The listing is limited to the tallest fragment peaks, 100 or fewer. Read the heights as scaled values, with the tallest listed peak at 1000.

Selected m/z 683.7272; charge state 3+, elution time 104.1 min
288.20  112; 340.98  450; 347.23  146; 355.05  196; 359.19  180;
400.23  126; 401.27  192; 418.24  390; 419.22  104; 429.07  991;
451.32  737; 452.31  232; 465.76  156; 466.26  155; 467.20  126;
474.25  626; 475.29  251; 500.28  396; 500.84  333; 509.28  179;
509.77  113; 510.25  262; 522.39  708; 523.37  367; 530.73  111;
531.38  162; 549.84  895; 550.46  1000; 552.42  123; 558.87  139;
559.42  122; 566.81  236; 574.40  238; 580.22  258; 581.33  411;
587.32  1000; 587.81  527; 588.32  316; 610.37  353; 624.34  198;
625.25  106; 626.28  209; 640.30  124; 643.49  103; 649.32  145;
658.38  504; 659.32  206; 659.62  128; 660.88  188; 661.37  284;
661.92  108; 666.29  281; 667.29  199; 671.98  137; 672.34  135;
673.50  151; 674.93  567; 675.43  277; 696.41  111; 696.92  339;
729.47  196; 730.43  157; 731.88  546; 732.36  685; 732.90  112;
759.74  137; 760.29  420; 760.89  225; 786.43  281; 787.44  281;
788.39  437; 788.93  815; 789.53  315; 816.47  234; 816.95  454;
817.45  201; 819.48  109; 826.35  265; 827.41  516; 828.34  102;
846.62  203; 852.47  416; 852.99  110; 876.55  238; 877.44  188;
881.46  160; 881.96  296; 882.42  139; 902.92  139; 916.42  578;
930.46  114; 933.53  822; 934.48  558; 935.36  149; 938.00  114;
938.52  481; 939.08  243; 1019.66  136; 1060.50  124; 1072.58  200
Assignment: (+304.21)-AVVVGAESVGFAALDALR
Assignment confidence: secure, 99%
Modifications: a TMTpro tag on the N-terminus
Share of listed intensity explained: 29%
Species: Streptomyces formicae
Stretches of unproven order: A1-V3, G5-E7, S8-V9
Marked peaks:
288.20  y_2
359.19  y_3
474.25  y_4
587.32  y_5
658.38  y_6
729.47  y_7
876.55  y_8
933.53  y_9
574.40  b_3
673.50  b_4
930.46  b_7
558.87  b_9^2
587.81  b_10^2
696.41  b_12^2
732.36  b_13^2
788.93  b_14^2
881.46  b_16^2
938.52  b_17^2
549.84  b_9-H2O^2
659.32  y_6 M+1
934.48  y_9 M+1

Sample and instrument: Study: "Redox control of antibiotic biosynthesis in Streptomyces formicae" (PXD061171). Biological source: Streptomyces formicae. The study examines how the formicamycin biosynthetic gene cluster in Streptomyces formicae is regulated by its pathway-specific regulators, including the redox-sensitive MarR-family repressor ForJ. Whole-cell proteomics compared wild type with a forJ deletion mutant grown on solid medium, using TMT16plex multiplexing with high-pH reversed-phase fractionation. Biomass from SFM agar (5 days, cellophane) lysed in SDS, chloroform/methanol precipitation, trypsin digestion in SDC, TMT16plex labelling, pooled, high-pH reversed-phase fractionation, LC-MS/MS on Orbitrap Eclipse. Conditions of this sample: material: whole-cell biomass; medium: SFM agar; time: 5 days growth. Protein digestion was performed with trypsin. For these measurements the instrument was Orbitrap Eclipse and fragmentation was done by CID. Low-resolution MS/MS; allow 0.5 m/z on fragment masses.